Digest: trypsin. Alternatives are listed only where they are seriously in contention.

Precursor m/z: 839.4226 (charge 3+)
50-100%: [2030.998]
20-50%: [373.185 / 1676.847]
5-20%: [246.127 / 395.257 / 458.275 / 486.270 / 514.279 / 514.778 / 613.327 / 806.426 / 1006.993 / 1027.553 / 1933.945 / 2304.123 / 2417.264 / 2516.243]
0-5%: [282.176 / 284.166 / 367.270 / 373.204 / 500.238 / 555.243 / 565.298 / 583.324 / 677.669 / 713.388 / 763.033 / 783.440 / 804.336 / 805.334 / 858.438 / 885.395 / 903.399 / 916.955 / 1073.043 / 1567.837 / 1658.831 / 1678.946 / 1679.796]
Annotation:
m/z 284.17: y2
m/z 373.19: b3
m/z 458.28: a4
m/z 486.27: b4
m/z 500.24: y4
m/z 514.28: y9²⁺
m/z 583.32: b5
m/z 613.33: y5
m/z 783.44: y7
m/z 858.44: b8
m/z 916.96: y18²⁺
m/z 1006.99: y20-H2O²⁺
m/z 1027.55: y9
m/z 1658.83: y16
m/z 1933.95: y19
m/z 2031.00: y20
m/z 2304.12: y22
m/z 2516.24: parent
Candidate sequences:
1. LVC[+57.0215]IPTSSGTGSEVTPFAVITDHK | probable
Formula: C110H178N28O37S | Monoisotopic mass: 2515.2628 Da | Precursor mass error: -6.7 ppm | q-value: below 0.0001 | Measured neutral mass: 2515.246 Da | Order not shown by the fragments: L1-V2, G9-T15, P16-F17, A18-V19, T21-D22, H23-K24